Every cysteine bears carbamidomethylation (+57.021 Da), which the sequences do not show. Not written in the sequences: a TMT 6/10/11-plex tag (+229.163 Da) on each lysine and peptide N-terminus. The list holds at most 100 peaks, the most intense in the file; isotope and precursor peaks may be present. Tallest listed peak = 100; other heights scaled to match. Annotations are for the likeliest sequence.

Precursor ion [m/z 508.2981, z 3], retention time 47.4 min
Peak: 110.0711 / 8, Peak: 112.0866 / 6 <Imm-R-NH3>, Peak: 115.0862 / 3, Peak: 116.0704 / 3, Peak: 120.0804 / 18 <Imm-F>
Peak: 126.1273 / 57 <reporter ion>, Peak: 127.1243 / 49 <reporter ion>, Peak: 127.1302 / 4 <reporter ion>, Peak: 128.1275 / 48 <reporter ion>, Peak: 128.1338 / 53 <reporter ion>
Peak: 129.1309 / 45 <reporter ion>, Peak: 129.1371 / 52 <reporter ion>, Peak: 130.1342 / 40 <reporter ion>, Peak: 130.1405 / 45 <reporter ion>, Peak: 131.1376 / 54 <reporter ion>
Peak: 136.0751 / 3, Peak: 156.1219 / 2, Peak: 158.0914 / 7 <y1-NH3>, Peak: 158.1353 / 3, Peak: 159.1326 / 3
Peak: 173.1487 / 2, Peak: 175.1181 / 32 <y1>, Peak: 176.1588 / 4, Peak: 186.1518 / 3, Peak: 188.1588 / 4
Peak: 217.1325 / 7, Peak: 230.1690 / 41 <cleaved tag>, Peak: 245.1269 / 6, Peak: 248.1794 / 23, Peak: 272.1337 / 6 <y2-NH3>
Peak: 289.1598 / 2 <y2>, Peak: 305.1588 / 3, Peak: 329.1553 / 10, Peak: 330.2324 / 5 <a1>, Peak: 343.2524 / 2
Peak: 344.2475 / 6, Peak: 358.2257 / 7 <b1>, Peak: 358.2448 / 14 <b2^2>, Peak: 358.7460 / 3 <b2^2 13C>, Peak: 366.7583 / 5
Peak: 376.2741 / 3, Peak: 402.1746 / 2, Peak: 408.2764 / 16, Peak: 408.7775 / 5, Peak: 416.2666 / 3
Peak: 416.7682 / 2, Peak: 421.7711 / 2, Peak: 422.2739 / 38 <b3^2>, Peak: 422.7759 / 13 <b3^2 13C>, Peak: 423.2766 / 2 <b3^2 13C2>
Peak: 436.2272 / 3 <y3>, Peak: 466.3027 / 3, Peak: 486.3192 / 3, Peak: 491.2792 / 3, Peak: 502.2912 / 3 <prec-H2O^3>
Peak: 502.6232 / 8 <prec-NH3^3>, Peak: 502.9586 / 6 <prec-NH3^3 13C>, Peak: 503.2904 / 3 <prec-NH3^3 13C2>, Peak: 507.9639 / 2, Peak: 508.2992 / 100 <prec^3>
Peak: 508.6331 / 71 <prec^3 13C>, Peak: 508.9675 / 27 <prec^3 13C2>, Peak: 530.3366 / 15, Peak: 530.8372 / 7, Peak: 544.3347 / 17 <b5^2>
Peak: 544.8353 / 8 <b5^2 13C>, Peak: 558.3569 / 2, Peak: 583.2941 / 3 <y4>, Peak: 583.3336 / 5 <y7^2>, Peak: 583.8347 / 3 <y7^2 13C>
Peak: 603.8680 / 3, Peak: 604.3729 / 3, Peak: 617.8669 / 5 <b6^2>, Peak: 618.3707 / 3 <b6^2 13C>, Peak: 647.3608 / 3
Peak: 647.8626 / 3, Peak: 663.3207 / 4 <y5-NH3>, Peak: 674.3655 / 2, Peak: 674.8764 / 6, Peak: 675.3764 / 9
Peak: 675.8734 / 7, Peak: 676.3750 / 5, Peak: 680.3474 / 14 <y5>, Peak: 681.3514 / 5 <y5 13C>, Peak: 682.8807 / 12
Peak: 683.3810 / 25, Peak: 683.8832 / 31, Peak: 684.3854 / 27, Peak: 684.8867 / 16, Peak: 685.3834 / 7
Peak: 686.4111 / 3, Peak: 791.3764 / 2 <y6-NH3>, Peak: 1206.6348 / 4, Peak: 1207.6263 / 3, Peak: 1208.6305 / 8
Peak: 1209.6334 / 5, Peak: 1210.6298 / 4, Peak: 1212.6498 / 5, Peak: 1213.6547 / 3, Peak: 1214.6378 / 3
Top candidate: QKQPFFNR (prob. 0.99)
Modifications: only the fixed ones | Formula: C65[13C]8H113N17[15N]2O16 | Calculated mass: 1521.8822 Da | Precursor mass error: -6.4 ppm | Share of listed intensity explained: 71% | Cleavages seen: 7 of 7 | Measured neutral mass: 1521.872 Da

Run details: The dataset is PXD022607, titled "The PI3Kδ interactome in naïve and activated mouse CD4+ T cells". The material is from Mus musculus. Sample details: material: CD4+ T cell blasts; extract: streptavidin affinity purification; mixed: p110δ-AviTag vs control pull-down, unstimulated vs TCR-stimulated. The protease used was trypsin. Note that the data were acquired on Q Exactive Plus with HCD fragmentation.